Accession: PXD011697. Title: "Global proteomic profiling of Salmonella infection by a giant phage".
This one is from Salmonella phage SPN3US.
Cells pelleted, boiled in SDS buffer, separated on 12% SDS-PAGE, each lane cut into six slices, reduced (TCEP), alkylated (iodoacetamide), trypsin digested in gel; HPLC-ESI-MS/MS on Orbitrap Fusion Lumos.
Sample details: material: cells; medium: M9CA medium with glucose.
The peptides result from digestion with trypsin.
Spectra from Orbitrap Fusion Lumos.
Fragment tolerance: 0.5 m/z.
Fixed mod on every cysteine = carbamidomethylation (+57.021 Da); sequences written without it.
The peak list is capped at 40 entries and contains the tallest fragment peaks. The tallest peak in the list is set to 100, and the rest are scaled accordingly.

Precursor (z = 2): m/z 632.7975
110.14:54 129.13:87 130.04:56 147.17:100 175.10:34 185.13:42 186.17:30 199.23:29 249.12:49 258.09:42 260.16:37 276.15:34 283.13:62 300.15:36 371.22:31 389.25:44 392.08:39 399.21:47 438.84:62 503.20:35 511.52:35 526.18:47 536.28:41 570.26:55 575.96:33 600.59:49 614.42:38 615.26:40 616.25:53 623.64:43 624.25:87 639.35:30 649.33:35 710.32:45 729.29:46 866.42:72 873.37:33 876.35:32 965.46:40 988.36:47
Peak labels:
y1: 147.17
y1-H2O: 129.13
imm H: 110.14
a2: 249.12
y8: 988.36
y4: 526.18
y6: 710.32
y3: 389.25
parent-H2O++: 623.64
b3: 392.08
y2: 260.16
y7: 873.37
b7: 876.35
y5: 639.35
Sequence: M(ox)EDYALHELK
Posterior probability: 99%
Modified residues: oxidation on M1 | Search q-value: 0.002 | Protein: Uncharacterized protein (SPN3US_0078, G5DEH1) | Species: Salmonella phage | Measured neutral mass: 1263.580 Da